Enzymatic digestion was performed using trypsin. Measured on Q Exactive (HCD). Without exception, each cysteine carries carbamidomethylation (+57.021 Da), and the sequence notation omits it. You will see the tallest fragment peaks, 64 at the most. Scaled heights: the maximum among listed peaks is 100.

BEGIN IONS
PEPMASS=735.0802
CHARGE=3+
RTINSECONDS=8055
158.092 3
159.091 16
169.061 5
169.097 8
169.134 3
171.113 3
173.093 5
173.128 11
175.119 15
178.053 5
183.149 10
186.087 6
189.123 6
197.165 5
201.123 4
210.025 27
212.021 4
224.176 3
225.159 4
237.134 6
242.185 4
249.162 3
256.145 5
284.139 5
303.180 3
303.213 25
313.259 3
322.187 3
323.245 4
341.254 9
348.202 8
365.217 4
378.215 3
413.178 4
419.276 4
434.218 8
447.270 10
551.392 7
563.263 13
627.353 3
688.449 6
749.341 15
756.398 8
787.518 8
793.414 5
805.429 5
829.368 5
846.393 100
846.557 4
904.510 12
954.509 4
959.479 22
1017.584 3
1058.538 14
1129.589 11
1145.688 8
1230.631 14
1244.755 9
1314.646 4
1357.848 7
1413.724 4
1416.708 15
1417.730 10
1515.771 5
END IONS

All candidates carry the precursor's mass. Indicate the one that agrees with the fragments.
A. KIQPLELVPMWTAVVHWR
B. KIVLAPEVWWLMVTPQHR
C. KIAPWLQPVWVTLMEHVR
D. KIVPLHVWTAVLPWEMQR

Option D. Series b and y, matched ions: 2 for A, 3 for B, 2 for C and 20 for D.

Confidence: confident, 99%
Labelled peaks:
y6 846.39
y7 959.48
imm(W) 159.09
y1 175.12
y5 749.34
y11 1416.71
y10 1230.63
y8 1058.54
y4 563.26
y9 1129.59
VPLH internal 447.27
b11 1244.76
b3 341.25
b7 787.52
b10 1145.69
PLH internal 348.20
y3 434.22
b5 551.39
b12 1357.85
b6 688.45
HV internal 237.13
PW internal 284.14
y6-17 829.37
TA internal 173.09
PW-28 internal 256.15
y12 1515.77
b3-18 323.25
b2-17 225.16
b2 242.19
y1-17 158.09
AV internal 171.11
y2 303.18
a3 313.26
b2-18 224.18